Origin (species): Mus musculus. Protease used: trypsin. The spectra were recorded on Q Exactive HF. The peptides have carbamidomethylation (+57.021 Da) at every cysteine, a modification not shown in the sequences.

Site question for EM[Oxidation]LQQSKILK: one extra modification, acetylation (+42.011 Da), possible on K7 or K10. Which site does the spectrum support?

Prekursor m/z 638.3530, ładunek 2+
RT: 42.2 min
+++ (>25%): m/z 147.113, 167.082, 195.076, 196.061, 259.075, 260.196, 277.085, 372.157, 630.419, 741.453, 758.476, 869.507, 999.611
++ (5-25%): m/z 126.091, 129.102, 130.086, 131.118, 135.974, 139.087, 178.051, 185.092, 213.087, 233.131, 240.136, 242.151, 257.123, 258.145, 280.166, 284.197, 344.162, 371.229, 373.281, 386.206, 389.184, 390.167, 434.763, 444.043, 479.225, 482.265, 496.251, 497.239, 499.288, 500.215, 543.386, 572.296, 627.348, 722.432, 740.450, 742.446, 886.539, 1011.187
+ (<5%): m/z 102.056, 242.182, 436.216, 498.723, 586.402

There is a fit between y1+ at 147.113, y2+ at 260.196 and y3+ at 373.281 and K7, and none between y1+ at 147.113, y2+ at 260.196 and y3+ at 373.281 and K10. Answer: K7 (EM[Oxidation]LQQSK[Acetyl]ILK).

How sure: 99%
Marked peaks: 147.113 [y1+]; 260.196 [y2+]; 373.281 [y3+]; 543.386 [y4+]; 630.419 [y5+]; 758.476 [y6+]; 886.539 [y7+]; 999.611 [y8+]; 277.085 [b2+]; 390.167 [b3+]; 129.102 [y1-H2O+]; 130.086 [y1-NH3+]; 741.453 [y6-NH3+]; 371.229 [y6-NH3++]; 869.507 [y7-NH3+]; 434.763 [y7-H2O++]; 213.087 [b2-CH4SO+]; 259.075 [b2-H2O+]; 372.157 [b3-H2O+]; 500.215 [b4-H2O+]; 102.056 [a1+]; 240.136 [internal SK[Acetyl]-H2O]; 242.151 [internal LQ]; 257.123 [internal QQ]; 258.145 [internal SK[Acetyl]]; 284.197 [internal K[Acetyl]I]; 386.206 [internal QSK[Acetyl]]; 389.184 [internal M[Oxidation]LQ]; 499.288 [internal QSK[Acetyl]I]; 126.091 [immonium K(ac)-NH3]